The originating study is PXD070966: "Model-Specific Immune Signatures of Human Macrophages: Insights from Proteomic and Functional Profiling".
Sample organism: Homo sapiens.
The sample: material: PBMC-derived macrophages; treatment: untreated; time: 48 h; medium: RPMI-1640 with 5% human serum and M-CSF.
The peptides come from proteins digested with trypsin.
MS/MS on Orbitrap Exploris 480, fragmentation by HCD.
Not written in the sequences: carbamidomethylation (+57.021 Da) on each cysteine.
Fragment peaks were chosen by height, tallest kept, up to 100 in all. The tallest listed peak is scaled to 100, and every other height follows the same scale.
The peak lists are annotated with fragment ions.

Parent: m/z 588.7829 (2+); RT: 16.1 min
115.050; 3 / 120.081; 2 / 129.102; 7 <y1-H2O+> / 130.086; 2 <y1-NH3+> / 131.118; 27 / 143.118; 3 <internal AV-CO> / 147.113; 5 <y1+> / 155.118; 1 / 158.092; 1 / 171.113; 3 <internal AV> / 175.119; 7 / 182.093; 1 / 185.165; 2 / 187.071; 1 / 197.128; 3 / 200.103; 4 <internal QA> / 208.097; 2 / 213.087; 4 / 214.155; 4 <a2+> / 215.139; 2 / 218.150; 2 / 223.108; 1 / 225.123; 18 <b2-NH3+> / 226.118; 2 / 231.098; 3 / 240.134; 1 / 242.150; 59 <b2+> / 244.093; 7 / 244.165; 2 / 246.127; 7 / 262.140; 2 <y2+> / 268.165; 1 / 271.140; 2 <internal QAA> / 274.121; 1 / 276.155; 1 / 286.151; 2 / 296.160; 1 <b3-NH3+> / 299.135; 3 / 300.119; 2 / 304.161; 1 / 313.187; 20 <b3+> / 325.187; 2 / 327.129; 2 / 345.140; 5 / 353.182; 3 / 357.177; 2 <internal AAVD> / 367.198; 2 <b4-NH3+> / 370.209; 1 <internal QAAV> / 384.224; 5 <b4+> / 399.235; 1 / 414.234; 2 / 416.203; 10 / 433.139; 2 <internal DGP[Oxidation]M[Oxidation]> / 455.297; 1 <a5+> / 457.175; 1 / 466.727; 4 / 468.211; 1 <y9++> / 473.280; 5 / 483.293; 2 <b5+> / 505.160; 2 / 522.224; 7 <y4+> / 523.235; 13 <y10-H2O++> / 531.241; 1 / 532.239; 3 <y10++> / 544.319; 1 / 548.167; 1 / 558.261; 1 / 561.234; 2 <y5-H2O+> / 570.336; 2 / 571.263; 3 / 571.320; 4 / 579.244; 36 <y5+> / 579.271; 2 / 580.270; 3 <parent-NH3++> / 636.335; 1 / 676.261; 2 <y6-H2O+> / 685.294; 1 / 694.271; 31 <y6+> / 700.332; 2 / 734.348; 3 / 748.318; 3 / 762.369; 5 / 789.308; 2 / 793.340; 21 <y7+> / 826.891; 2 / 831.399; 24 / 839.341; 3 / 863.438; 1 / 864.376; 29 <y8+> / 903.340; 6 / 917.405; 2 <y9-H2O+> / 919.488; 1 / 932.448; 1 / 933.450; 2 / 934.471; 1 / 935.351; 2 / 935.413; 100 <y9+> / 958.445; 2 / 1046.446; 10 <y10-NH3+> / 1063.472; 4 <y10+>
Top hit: LQAAVDGP[Oxidation]M[Oxidation]DK
Assignment confidence: 90%
Calculated monoisotopic mass: 1175.5492 Da
Precursor error: +1.7 ppm
Intensity explained: 66%
Cleavages seen: 9 of 10
Protein match: B-cell receptor-associated protein 31 (BCAP31, P51572)
Neutral mass: 1175.551 Da
Residues the ladder does not order: P8-M9